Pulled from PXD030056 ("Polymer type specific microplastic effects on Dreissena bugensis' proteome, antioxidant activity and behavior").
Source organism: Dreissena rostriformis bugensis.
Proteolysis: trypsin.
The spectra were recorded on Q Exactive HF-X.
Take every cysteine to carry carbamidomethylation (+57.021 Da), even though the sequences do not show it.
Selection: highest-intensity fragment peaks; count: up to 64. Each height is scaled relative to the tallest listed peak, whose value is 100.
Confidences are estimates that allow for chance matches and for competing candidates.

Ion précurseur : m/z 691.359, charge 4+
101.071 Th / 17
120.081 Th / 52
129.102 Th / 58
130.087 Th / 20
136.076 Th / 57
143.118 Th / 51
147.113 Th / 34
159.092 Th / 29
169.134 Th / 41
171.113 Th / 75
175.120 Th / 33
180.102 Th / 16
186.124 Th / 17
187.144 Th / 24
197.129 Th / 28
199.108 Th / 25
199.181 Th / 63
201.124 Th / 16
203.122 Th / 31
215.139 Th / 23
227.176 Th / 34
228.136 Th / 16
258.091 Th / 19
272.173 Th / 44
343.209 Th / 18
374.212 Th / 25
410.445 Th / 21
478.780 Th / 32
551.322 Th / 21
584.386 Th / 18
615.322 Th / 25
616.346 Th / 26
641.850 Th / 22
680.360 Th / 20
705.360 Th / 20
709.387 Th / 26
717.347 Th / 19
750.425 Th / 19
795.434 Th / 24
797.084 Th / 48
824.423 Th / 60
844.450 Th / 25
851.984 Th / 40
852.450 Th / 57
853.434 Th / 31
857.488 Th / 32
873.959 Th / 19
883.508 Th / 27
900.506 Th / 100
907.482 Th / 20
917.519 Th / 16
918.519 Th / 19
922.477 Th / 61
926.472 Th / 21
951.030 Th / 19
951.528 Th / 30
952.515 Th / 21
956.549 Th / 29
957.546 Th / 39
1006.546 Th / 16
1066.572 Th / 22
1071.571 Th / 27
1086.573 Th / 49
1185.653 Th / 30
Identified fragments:
* 136.076 = imm Y
* 175.120 = y1
* 199.181 = a2
* 227.176 = b2
* 272.173 = y2
* 343.209 = y3
* 374.212 = b3
* 478.780 = y9²⁺
* 584.386 = y5
* 797.084 = y21³⁺
* 857.488 = y8
* 952.515 = y17²⁺
* 956.549 = y9
* 1066.572 = y19²⁺
* 1071.571 = y10
Suggested sequence: LIM(ox)PCLDSDRIYVVDVGTDKLAPR, 0.90
Matched intensity: 25%
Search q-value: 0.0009
Neutral mass: 2761.407 Da
Stretches of unproven order: P4-C5, L6-D7, S8-V14, G17-D19, K20-L21